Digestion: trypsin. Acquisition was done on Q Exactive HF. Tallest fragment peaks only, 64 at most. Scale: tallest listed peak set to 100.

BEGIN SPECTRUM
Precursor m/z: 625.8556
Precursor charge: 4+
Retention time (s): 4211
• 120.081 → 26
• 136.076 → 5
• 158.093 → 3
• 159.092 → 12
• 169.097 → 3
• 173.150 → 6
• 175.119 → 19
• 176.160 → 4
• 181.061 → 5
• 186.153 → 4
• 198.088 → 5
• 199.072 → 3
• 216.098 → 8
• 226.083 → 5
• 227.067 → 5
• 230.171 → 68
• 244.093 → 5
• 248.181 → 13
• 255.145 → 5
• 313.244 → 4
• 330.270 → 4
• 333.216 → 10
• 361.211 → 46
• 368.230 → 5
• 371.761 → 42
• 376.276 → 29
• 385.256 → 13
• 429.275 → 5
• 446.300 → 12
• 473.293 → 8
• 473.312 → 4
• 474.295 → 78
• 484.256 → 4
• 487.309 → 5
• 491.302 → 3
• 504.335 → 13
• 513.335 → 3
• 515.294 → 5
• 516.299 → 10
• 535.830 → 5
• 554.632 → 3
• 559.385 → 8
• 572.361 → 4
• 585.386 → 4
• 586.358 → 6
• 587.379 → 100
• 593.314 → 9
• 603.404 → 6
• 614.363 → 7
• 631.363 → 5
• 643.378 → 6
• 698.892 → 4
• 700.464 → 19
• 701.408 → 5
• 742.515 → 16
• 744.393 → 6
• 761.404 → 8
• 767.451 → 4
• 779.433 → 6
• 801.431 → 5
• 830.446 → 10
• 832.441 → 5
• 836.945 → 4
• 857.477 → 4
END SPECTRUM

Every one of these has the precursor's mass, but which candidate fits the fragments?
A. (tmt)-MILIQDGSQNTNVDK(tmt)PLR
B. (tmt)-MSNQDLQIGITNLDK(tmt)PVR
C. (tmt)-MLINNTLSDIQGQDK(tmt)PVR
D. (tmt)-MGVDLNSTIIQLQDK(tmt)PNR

Best fit: A
The b and y ion matches total 14 for A, 4 for B, 4 for C and 3 for D.

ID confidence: almost certain, 99%
Ion assignments: 158.093 [y1-17] | 175.119 [y1] | 198.088 [internal-SQ-18] | 216.098 [internal-SQ] | 230.171 [cleaved tag] | 244.093 [internal-QD] | 333.216 [a1] | 361.211 [b1] | 368.230 [y3-17] | 371.761 [y4^2+] | 385.256 [y3] | 429.275 [y5^2+] | 446.300 [a2] | 473.293 [internal-DK(tmt)] | 474.295 [b2] | 535.830 [y7^2+] | 559.385 [a3] | 572.361 [internal-VDK(tmt)] | 586.358 [y8^2+] | 587.379 [b3] | 643.378 [y9^2+] | 698.892 [y10-17^2+] | 700.464 [b4] | 742.515 [y4] | 779.433 [y12^2+] | 836.945 [y13^2+]